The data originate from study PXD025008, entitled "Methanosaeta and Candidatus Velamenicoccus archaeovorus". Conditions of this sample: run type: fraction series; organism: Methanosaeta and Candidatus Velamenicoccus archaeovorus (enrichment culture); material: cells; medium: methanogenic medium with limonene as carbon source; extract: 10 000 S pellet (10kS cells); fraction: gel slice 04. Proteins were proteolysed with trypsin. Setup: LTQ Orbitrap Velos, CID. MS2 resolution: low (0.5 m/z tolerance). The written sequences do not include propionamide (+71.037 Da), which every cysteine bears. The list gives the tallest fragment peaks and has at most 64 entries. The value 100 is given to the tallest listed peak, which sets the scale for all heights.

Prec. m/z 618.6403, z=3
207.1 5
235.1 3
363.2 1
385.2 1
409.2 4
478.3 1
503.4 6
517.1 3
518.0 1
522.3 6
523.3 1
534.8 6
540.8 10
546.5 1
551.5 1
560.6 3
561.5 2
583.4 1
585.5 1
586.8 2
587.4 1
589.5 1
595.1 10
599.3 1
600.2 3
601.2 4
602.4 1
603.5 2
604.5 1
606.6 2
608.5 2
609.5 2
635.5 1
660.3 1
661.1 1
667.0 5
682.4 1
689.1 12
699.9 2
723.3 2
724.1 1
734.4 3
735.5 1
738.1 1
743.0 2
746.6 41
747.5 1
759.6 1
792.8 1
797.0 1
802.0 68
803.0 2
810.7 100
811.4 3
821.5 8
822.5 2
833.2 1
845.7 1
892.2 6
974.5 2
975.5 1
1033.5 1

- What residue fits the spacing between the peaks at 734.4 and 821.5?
  Gap of 87.1 observed, consistent with residue mass 87.0 for serine (S).

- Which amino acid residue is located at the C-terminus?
  Lysine, i.e. K.

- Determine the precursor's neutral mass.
  From (m/z − 1.00728) × 3 we get 1852.899 Da.

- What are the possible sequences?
  * AYQDGFHDVSLVLFDK: 99%

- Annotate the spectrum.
  y_14 2+ = 810.7 | y_13 2+ = 746.6 | y_12 2+ = 689.1 | y_14 3+ = 540.8 | y_15 3+ = 595.1 | y_7 = 821.5 | y_4 = 522.3 | a_2 = 207.1 | b_12 2+ = 667.0 | y_3 = 409.2 | y_6 = 734.4 | b_2 = 235.1 | b_10 2+ = 560.6 | b_13 2+ = 723.3 | y_7 isotope = 822.5 | y_4 isotope = 523.3 | y_6 isotope = 735.5

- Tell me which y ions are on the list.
  y3, y4, y6, y7, y12, y13, y14 and y15.

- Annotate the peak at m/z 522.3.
  That's y_4 at m/z 522.3, in other words the last 4 residues (LFDK), charge 1+.